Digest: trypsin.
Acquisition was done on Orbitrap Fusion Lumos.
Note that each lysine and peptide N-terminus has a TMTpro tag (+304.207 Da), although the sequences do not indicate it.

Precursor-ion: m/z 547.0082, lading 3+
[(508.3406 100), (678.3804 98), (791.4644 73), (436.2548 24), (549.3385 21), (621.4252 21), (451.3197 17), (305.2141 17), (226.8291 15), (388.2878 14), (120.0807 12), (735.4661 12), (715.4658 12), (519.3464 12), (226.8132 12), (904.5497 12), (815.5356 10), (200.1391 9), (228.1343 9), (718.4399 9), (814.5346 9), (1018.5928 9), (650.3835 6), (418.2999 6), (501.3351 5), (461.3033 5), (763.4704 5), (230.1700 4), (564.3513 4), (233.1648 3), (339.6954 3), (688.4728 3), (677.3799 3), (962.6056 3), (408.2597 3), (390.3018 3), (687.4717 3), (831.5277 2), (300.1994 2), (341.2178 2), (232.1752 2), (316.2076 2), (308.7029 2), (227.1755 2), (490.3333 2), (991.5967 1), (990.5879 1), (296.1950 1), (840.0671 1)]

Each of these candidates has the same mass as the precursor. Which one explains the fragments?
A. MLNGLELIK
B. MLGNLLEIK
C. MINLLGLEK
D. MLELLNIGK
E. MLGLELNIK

Answer: D
Matching the b and y ions to the spectrum gives 3 for A, 3 for B, 3 for C, 10 for D and 3 for E.

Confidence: 0.99
Assignments: 200.1391 LN-CO internal, 227.1755 LL internal, 228.1343 LN internal, 305.2141 tag ion, 341.2178 LLN internal, 408.2597 a(1), 436.2548 b(1), 451.3197 y(1), 490.3333 y(2)-H2O, 508.3406 y(2), 549.3385 b(2), 621.4252 y(3), 650.3835 a(3), 678.3804 b(3), 718.4399 y(4)-NH3, 735.4661 y(4), 763.4704 a(4), 791.4644 b(4), 831.5277 y(5)-NH3, 904.5497 b(5), 1018.5928 b(6)